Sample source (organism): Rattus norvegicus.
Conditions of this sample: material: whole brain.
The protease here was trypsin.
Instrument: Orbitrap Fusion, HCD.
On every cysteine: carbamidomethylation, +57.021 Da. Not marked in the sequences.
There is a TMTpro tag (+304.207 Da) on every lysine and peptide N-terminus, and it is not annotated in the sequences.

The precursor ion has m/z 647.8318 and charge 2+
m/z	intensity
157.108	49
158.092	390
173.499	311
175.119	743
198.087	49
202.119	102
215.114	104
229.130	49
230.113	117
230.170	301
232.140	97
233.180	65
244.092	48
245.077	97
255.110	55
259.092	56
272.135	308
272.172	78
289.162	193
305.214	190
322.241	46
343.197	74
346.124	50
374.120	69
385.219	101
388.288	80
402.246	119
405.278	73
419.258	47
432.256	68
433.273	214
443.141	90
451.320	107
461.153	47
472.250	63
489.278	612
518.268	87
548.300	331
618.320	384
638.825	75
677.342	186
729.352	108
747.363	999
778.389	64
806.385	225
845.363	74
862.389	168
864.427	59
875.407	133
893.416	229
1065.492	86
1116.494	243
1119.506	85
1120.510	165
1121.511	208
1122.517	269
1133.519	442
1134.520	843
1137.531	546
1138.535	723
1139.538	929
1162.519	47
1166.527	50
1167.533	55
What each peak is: 157.108: y1-H2O, 158.092: y1-NH3, 175.119: y1, 215.114: y2-NH3, 232.140: y2, 245.077: DE internal, 259.092: EE internal, 272.135: y3-NH3, 289.162: y3, 305.214: cleaved tag, 346.124: EES internal, 374.120: DEE internal, 385.219: y4-NH3, 402.246: y4, 405.278: a1, 433.273: b1, 461.153: DEES internal, 472.250: y5-NH3, 489.278: y5, 548.300: b2, 618.320: y6, 638.825: precursor-H2O++, 677.342: b3, 729.352: y7-H2O, 747.363: y7, 778.389: a4, 806.385: b4, 845.363: y8-NH3, 862.389: y8, 875.407: b5-H2O, 893.416: b5
First choice: QDEESLGGR, very strong
Elemental formula: C46[13C]7H88N14[15N]2O21
Calculated monoisotopic mass: 1293.6485 Da
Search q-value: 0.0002
Observed mass: 1293.649 Da